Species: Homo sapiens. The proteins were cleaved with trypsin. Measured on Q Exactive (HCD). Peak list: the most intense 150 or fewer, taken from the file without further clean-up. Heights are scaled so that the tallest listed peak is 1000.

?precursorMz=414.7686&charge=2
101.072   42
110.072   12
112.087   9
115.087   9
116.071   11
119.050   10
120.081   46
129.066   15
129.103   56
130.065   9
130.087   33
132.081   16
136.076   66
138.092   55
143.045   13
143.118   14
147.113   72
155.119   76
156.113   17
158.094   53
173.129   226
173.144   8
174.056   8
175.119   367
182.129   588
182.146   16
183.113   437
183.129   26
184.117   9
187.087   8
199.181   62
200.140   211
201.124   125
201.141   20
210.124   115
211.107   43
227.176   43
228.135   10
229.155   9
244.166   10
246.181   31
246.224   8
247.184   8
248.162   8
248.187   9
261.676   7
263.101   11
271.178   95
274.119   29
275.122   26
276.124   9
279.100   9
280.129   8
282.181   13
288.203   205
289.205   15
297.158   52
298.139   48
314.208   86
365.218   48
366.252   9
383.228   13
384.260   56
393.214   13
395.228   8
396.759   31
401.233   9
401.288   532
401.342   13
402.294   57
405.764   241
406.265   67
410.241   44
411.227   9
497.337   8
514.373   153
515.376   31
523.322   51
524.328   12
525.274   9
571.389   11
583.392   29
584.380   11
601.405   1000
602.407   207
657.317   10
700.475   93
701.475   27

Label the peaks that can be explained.
175.119 y1+ +R | 288.203 y2+ +I | 401.288 y3+ +L | 514.373 y4+ +L | 601.405 y5+ +S | 700.475 y6+ +V | 228.135 b2+ +QV | 158.094 y1-NH3+ | 271.178 y2-NH3+ | 384.260 y3-NH3+ | 583.392 y5-H2O+ | 584.380 y5-NH3+ | 210.124 b2-H2O+ | 211.107 b2-NH3+ | 297.158 b3-H2O+ | 298.139 b3-NH3+ | 410.241 b4-H2O+ | 411.227 b4-NH3+ | 523.322 b5-H2O+ | 101.072 a1+ | 200.140 a2+ | 405.764 p-H2O++ | 173.129 internal-SL-CO | 183.113 internal-SL-H2O | 199.181 internal-LL-CO | 201.124 internal-SL | 227.176 internal-LL | 314.208 internal-SLL | 112.087 imm(R-NH3) | 184.117 internal-SL-H2O isotope | 201.141 a2+ isotope | 289.205 y2+ isotope | 402.294 y3+ isotope | 406.265 p-H2O++ isotope | 515.376 y4+ isotope | 524.328 b5-H2O+ isotope | 602.407 y5+ isotope | 701.475 y6+ isotope

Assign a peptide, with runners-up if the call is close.
- QVSLLIR | 99%

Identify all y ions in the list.
y1, y2, y3, y4, y5 and y6.

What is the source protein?
Prohibitin-2 (PHB2, Q99623), residues 159 to 165.

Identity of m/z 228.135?
m/z 228.135 corresponds to b2+, i.e. the first 2 residues (QV), charge 1+.